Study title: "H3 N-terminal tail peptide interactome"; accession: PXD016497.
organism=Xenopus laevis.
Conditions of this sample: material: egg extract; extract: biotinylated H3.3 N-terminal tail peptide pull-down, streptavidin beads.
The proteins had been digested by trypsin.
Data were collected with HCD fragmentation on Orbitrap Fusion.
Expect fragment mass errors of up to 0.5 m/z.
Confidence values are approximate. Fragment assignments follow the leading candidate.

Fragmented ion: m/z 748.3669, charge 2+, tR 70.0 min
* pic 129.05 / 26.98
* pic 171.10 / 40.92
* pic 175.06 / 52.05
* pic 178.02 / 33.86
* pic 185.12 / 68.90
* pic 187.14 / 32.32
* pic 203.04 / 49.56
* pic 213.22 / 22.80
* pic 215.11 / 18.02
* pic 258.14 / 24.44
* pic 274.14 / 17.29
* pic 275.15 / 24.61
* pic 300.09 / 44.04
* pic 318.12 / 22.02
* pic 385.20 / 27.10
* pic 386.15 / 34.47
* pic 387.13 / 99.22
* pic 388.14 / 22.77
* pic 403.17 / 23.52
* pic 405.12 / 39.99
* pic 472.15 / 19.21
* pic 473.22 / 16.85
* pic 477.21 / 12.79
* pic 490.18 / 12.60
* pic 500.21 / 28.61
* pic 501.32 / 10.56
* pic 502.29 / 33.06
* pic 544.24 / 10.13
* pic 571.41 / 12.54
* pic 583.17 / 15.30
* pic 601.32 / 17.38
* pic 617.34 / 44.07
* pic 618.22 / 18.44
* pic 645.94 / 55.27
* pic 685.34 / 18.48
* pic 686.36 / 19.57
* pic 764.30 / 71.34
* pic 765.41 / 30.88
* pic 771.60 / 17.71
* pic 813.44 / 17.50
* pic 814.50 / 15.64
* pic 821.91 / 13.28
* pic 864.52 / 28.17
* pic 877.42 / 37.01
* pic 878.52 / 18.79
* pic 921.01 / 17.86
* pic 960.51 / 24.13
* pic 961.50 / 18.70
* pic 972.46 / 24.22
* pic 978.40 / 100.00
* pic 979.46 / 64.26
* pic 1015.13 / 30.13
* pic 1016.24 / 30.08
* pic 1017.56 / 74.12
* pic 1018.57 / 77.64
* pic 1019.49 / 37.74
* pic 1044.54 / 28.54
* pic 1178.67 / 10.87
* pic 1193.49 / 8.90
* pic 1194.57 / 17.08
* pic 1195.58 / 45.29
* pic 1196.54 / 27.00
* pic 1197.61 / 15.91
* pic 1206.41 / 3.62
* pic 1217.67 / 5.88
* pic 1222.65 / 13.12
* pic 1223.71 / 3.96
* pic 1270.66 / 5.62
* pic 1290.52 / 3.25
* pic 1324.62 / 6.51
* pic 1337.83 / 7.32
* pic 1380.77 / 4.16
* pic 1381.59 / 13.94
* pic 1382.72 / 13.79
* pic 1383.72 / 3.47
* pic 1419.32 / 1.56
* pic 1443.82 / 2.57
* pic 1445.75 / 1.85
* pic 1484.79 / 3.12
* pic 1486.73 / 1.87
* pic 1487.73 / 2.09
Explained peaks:
- 129.05: y1-H2O
- 175.06: a2
- 185.12: b2-H2O
- 203.04: b2
- 258.14: y2-NH3
- 275.15: y2
- 300.09: b3-H2O
- 318.12: b3
- 385.20: y3-H2O
- 386.15: y3-NH3
- 387.13: b4-H2O
- 388.14: b4-H2O+i
- 403.17: y3
- 405.12: b4
- 490.18: a5
- 500.21: b5-H2O
- 501.32: b5-H2O+i
- 502.29: y4
- 601.32: b6-H2O
- 617.34: y5
- 618.22: y5+i
- 764.30: y6
- 765.41: y6+i
- 877.42: y7
- 878.52: y7+i
- 960.51: y8-H2O
- 978.40: y8
- 979.46: y8+i
- 1178.67: y10
- 1380.77: y12
Peptide: DSDSITLFDVQQK
P(correct): 99%
Calculated monoisotopic mass: 1494.7202 Da; Intensity explained: 52%; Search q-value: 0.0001; Order not shown by the fragments: Q12-K13